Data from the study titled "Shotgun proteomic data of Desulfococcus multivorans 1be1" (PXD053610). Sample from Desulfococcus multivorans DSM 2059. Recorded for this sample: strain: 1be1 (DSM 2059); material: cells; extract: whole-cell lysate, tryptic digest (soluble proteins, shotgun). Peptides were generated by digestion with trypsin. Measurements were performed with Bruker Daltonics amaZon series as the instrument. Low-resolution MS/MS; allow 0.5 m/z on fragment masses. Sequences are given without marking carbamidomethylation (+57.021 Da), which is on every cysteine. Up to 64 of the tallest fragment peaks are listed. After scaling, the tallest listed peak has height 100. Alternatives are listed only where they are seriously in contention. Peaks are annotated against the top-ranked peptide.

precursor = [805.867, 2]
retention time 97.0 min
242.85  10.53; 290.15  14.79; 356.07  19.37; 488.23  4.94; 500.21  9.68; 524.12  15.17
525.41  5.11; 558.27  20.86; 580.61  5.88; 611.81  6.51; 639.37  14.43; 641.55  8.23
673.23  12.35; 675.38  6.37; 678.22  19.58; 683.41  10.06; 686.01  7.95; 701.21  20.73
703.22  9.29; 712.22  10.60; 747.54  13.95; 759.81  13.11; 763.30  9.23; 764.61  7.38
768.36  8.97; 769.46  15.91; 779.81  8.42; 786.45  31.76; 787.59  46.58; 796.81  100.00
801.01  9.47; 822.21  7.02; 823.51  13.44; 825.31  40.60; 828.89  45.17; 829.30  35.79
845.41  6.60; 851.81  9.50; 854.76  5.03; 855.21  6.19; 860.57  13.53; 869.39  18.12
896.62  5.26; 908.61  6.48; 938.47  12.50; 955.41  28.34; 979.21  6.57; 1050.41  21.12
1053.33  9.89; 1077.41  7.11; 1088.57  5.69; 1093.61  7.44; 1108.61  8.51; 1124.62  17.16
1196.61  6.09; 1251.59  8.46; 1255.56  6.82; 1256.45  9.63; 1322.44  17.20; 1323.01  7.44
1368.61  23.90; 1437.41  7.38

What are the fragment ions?
290.15 (y2); 524.12 (y4); 639.37 (y5); 768.36 (y6); 825.31 (y7); 938.47 (y8); 1053.33 (y9); 1124.62 (y10); 1255.56 (y11); 1368.61 (y12); 356.07 (b3); 558.27 (b5); 673.23 (b6); 786.45 (b7); 769.46 (b7-NH3); 955.41 (b9-NH3); 796.81 (prec-H2O(2+))

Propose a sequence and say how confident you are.
1) NQIMADLGEDYADR: 99%

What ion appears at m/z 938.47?
The signal at m/z 938.47 corresponds to y8, namely the last 8 residues (LGEDYADR), charge 1+.

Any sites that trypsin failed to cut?
Zero missed sites.

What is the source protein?
Polyribonucleotide nucleotidyltransferase (pnp, S7UYB7), residues 274 to 287.